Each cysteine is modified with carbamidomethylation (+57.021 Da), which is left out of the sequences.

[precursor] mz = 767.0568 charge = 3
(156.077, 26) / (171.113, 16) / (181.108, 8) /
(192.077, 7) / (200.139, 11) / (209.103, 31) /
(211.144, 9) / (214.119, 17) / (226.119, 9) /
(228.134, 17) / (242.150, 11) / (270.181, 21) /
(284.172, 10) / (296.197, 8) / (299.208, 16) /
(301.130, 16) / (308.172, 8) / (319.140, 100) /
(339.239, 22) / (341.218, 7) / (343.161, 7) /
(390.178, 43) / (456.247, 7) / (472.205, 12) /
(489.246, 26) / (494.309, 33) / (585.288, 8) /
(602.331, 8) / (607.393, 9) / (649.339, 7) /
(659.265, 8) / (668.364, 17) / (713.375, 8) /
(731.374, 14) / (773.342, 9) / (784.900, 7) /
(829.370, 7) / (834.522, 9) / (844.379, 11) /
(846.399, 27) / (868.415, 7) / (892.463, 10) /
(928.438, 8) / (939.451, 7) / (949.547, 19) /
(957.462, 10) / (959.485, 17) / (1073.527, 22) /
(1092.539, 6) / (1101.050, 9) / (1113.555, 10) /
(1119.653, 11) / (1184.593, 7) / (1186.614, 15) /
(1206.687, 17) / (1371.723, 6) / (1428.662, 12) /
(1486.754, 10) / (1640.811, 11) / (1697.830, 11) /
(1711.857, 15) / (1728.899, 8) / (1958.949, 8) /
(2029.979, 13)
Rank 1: VGIADDNKDGKLNLDEIVAHY
Probability: 0.99
Molecular formula: C100H159N27O35
Calculated monoisotopic mass: 2298.1492 Da
Error: -0.3 ppm
Share of listed intensity explained: 61%
Bond coverage: 15 of 20
Measured neutral mass: 2298.149 Da
Interpreted peaks: int GI = 171.11; int AH-28 = 181.11; int LN-28 = 200.14; int AH = 209.10; int LN = 228.13; int GIA = 242.15; b3 = 270.18; int GKL = 299.21; y2-18 = 301.13; int VAH = 308.17; y2 = 319.14; b4 = 341.22; int NLD = 343.16; y3 = 390.18; b5 = 456.25; int NLDE = 472.21; y4 = 489.25; y5 = 602.33; y11-17(2+) = 649.34; y6 = 731.37; b15(2+) = 784.90; y7 = 846.40; b9 = 928.44; y8 = 959.49; y9 = 1073.53; b11 = 1113.56; y10 = 1186.61; y12 = 1371.72; y13 = 1486.75; b16 = 1697.83; y15-17 = 1711.86; y15 = 1728.90; y17 = 1958.95; y18 = 2029.98

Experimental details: Origin (species): Caenorhabditis elegans. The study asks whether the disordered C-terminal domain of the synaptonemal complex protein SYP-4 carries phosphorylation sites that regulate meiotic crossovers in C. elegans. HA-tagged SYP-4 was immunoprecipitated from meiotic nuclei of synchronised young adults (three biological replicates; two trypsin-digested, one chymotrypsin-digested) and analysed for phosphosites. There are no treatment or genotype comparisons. The sample: strain: syp-4::ha(ie29); gfp::cosa-1(meIs8); genotype: HA-tagged SYP-4, GFP-tagged COSA-1; material: meiotic nuclei from germline; time: young adult (48 hours after L1); medium: peptone-enriched nematode growth medium with E. coli OP50; treatment: bait: anti-HA antibody (SYP-4::HA); extract: anti-HA immunoprecipitation, in-gel digestion. Enzyme: chymotrypsin.